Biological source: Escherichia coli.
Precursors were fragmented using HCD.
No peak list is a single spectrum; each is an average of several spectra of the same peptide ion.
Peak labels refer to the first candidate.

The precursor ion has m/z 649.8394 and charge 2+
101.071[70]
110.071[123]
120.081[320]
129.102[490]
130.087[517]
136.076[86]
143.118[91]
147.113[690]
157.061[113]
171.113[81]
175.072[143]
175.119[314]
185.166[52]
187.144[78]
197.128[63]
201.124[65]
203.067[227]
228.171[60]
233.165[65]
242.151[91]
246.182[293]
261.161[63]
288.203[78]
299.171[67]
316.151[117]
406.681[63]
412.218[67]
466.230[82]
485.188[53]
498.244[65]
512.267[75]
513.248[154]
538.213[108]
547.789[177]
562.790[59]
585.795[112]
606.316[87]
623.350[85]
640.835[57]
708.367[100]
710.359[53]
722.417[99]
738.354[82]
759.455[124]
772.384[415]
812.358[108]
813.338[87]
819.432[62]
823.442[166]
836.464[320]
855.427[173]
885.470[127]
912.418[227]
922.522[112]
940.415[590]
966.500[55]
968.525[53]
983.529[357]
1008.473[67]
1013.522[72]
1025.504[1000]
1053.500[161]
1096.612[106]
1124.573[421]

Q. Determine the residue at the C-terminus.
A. That is lysine (K).

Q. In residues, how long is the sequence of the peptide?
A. Its length is 12 residues.

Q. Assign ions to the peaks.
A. [(1025.504, "a10"), (147.113, "y1"), (940.415, "b9"), (130.087, "y1-NH3"), (129.102, "y1-H2O"), (120.081, "imm F"), (246.182, "y2"), (912.418, "a9"), (1053.500, "b10"), (812.358, "b7"), (242.151, "internal AGI"), (228.171, "y2-H2O"), (640.835, "parent-H2O^2+")]

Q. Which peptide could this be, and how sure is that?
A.
* SDLFNVNAGIVK and a sodium ion in place of a proton (+21.982 Da), position not fixed by the fragments | 98%

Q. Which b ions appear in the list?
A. b7, b9 and b10.